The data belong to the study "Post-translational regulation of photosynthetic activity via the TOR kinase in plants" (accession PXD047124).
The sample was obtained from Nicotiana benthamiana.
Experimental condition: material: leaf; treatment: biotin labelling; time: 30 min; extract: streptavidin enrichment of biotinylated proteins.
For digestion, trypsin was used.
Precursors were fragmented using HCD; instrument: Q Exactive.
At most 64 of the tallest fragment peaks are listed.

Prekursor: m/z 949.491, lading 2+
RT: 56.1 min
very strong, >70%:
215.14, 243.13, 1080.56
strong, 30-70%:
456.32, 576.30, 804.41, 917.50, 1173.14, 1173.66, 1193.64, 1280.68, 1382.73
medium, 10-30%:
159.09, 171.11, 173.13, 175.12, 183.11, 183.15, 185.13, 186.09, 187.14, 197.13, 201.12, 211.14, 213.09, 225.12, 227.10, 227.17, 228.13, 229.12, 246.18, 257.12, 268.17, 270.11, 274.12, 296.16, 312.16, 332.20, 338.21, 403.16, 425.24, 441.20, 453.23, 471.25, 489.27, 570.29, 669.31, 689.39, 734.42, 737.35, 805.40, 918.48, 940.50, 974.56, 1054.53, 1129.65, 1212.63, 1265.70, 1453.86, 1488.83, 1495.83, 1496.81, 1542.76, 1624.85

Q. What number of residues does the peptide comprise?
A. Number of residues: 16.

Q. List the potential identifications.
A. ELLDFSIYLDISNEVK
Confidence: 0.99
Alternatives: none

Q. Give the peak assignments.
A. 173.13 is SI-CO internal; 183.11 is SI-H2O internal; 201.12 is SI internal; 215.14 is a2; 225.12 is b2-H2O; 227.17 is LL internal; 229.12 is LD internal; 243.13 is b2; 246.18 is y2; 338.21 is b3-H2O; 453.23 is b4-H2O; 471.25 is b4; 489.27 is y4; 576.30 is y5; 689.39 is y6; 804.41 is y7; 917.50 is y8; 940.50 is p-H2O++; 1080.56 is y9; 1193.64 is y10; 1280.68 is y11; 1542.76 is y13

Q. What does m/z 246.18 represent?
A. You are looking at y2 at m/z 246.18, which corresponds to the last 2 residues (VK), charge 1+.

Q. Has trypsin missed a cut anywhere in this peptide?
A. No missed cleavages.

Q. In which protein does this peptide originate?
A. Phosphoribulokinase (LOC104231991, A0A1U7WTY7, Nicotiana sylvestris), residues 194 to 209; it is shared, with other genes numbering 2.